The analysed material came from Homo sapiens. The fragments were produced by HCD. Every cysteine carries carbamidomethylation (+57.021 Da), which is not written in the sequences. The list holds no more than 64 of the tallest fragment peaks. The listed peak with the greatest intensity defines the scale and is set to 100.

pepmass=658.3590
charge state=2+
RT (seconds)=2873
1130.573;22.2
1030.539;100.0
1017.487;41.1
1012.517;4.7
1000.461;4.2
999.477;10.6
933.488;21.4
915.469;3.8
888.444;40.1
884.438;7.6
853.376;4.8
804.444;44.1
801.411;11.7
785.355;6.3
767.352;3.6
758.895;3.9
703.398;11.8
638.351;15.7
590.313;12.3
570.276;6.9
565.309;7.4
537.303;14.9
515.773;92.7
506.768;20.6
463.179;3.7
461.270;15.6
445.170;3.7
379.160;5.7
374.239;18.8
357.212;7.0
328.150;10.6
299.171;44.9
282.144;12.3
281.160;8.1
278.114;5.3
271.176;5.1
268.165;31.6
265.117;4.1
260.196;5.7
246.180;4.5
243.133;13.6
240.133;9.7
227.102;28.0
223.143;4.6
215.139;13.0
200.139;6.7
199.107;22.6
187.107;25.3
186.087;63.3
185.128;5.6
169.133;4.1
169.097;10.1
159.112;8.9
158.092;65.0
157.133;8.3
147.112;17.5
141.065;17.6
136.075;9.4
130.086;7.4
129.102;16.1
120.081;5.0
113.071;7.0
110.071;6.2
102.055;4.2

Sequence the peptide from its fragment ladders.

The precursor at m/z 658.3590 with charge 2+ has a neutral mass of 1314.703 Da.

From the C-terminus, the y series, with water plus one proton (19.018) as its origin:
y1 147.112: +128.094 = K
y2 246.180: +99.068 = V
y3 374.239: +128.059 = Q
y4 461.270: +87.031 = S
y5 590.313: +129.043 = E
y6 703.398: +113.085 = L/I
y7 804.444: +101.046 = T
y8 933.488: +129.044 = E
y9 1030.539: +97.051 = P
Taking the last y ion from MH+ leaves 285.17 = a gap, not read here

That gives [285.17]PETLESQVK; these steps do not settle the rest. Read L as L or I.

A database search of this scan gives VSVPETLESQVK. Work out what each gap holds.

285.17 = VSV (calculated 285.169)
Its calculated mass is 1314.703 Da, and the precursor gives 1314.703.

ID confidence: almost certain
Annotated peaks: [(102.055, "imm. E"), (129.102, "y1-H2O"), (130.086, "y1-NH3"), (147.112, "y1"), (159.112, "a2"), (169.097, "b2-H2O"), (187.107, "b2"), (199.107, "int. PE-CO"), (215.139, "int. TL"), (227.102, "int. PE"), (243.133, "int. LE"), (246.180, "y2"), (268.165, "b3-H2O"), (328.150, "int. PET"), (357.212, "y3-NH3"), (374.239, "y3"), (461.270, "y4"), (506.768, "y9-H2O++"), (515.773, "y9++"), (565.309, "y10++"), (570.276, "int. PETLE"), (590.313, "y5"), (703.398, "y6"), (804.444, "y7"), (915.469, "y8-H2O"), (933.488, "y8"), (1030.539, "y9")]